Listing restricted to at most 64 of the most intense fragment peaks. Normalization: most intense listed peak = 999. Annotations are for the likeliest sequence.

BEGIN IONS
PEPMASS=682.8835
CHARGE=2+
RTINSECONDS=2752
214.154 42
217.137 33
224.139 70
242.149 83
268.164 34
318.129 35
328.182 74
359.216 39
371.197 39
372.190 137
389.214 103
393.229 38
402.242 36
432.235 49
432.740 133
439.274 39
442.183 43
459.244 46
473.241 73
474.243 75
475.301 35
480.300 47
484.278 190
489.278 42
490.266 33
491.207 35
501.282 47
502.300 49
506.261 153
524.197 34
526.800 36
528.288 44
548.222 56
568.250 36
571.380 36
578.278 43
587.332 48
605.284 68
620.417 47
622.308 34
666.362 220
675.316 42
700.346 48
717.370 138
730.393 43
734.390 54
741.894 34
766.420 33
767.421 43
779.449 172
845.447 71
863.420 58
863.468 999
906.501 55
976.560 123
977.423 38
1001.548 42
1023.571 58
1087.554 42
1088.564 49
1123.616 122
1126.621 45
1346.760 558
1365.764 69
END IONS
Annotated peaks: 214.15 a2; 224.14 b2-H2O; 242.15 b2; 372.19 b3-NH3; 389.21 b3; 432.24 y7 2+; 473.24 int(IDML); 502.30 b4; 506.26 y4; 766.42 y6; 845.45 y7-H2O; 863.47 y7; 976.56 y8; 1087.55 b9-H2O; 1088.56 b9-H2O isotope; 1123.62 y9
Putative peptide: QLFLPFIDMLK
Probability correct: 99%
Alternative assignments: none close
Mods: none | Formula: C67H105N13O15S | Calculated mass: 1363.7574 Da | Mass error: -3.6 ppm | Explained intensity: 40% | Backbone bonds with an ion: 5 of 10 | Taxon: Caulobacter vibrioides | Measured neutral mass: 1363.752 Da | Order not shown by the fragments: Q1-L2, F6-I7, D8-K11

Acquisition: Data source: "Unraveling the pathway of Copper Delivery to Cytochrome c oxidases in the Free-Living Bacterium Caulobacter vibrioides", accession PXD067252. The origin of the sample is Caulobacter vibrioides NA1000. Sample conditions: strain: NA1000; material: whole cells. Peptides were generated by digestion with trypsin. MS/MS acquired on timsTOF Pro.